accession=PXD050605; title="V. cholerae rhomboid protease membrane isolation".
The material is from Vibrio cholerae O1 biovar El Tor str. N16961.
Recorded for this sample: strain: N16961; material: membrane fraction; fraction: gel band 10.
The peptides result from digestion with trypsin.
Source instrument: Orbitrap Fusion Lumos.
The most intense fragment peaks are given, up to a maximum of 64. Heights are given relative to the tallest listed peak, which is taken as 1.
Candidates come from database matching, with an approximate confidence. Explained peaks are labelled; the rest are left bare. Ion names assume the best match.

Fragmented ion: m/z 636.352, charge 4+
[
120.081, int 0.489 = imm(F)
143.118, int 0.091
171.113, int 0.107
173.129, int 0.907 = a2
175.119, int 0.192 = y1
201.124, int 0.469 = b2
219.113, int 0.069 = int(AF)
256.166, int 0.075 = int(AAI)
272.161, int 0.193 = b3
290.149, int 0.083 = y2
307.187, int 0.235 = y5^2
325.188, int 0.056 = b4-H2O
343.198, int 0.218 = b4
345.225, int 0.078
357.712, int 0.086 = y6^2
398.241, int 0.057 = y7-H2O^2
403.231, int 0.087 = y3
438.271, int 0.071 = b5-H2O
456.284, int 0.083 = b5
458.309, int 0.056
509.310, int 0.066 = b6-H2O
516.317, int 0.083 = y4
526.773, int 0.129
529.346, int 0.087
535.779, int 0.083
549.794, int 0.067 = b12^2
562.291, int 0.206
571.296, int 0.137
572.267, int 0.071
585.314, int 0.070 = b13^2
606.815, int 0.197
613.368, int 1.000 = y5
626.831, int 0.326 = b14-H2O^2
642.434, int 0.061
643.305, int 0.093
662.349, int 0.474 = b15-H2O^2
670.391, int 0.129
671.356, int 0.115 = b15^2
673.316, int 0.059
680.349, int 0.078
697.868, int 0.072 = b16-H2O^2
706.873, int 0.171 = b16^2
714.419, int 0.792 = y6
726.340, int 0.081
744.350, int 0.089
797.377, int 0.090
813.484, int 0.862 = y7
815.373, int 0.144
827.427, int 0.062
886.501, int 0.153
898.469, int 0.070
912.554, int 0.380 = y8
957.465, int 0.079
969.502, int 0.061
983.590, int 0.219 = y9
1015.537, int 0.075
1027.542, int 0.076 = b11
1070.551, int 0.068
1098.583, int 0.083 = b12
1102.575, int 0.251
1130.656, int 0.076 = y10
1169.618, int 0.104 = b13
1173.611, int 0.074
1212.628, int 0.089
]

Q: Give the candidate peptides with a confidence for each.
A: TVAAIAAGDKEAATAAFAVVTPILDR
How sure: 0.99
Close rivals: -
Likely interfering peptide: VASEDELAIGLR, charge 2, m/z 636.84; its peaks: 171.113 is b2; 345.225 is y3; 458.309 is y4; 529.346 is y5; 642.434 is y6; 886.501 is y8; 1015.537 is y9; 1102.575 is y10; 1173.611 is y11